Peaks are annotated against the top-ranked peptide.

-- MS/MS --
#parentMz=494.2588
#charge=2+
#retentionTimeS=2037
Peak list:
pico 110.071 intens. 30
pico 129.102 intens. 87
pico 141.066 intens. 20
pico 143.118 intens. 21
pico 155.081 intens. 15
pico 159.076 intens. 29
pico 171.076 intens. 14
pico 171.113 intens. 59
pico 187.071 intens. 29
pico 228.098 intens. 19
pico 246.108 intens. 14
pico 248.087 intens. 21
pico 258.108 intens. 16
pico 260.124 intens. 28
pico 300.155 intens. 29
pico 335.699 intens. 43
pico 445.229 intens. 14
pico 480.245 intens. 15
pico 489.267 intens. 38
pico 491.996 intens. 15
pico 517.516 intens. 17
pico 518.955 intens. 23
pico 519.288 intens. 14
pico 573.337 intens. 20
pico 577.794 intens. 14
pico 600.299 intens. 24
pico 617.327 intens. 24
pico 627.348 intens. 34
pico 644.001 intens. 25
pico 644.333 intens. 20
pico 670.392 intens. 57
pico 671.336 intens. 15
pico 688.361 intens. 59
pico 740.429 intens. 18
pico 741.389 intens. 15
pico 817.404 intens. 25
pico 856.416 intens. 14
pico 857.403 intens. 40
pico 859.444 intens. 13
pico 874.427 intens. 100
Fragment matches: y2 (248.09), y4 (489.27), y5 (617.33), y6 (688.36), y7 (817.40), y8 (874.43), b2 (171.11), b3 (300.16), b6 (627.35), b7 (740.43), y5-NH3 (600.30), y6-NH3 (671.34), y8-H2O (856.42), y8-NH3 (857.40), a2 (143.12), GE-CO internal (159.08), GE internal (187.07), GEA internal (258.11)
Rank 1: LGEAQKLND (firm)
Modified residues: none; Precursor error: -0.2 ppm; Intensity explained: 53%; Bond coverage: 7 of 8; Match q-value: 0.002; Measured neutral mass: 986.503 Da

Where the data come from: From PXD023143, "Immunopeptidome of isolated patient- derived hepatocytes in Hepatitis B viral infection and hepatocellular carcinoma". Taxon: Homo sapiens. No digest: the peptides were measured without adding a protease. How were the spectra acquired? On Orbitrap Fusion Lumos, using HCD.